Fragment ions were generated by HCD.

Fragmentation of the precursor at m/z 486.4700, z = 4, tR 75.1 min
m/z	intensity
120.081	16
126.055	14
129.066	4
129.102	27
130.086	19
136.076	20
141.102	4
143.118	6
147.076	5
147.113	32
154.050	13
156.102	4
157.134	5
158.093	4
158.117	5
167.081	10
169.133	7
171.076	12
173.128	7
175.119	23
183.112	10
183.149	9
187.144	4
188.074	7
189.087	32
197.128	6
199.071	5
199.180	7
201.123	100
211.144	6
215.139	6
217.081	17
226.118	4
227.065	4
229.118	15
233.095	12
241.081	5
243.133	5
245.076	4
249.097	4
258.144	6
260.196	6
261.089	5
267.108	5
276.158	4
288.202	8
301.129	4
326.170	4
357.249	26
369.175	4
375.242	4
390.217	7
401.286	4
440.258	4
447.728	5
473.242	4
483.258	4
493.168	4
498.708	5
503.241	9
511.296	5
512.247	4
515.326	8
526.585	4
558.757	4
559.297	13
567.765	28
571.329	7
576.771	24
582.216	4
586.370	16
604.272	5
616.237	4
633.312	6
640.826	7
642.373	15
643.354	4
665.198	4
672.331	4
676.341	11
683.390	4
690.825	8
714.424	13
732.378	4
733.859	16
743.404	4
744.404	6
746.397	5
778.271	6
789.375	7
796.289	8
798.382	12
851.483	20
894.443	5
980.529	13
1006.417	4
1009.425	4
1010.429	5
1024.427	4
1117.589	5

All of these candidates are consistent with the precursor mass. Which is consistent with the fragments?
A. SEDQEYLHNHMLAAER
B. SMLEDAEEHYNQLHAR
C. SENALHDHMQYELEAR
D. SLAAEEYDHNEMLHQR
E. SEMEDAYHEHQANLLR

E, which is SEMEDAYHEHQANLLR. A count of matched b and y ions gives 2 for A, 1 for B, 2 for C, 2 for D and 15 for E.

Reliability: 99%
Assigned peaks:
ion	m/z
y1 +R	175.119
y2 +L	288.202
y3 +L	401.286
y4 +N	515.326
y5 +A	586.370
y6 +Q	714.424
y7 +H	851.483
y8 +E	980.529
y9 +H	1117.589
y9(2+)	559.297
y10(2+) +Y	640.826
y11(2+) +A	676.341
y12(2+) +D	733.859
y13(2+) +E	798.382
b2 +SE	217.081
y1-17	158.093
y13-18(2+)	789.375
b2-18	199.071
a2	189.087
immonium Y	136.076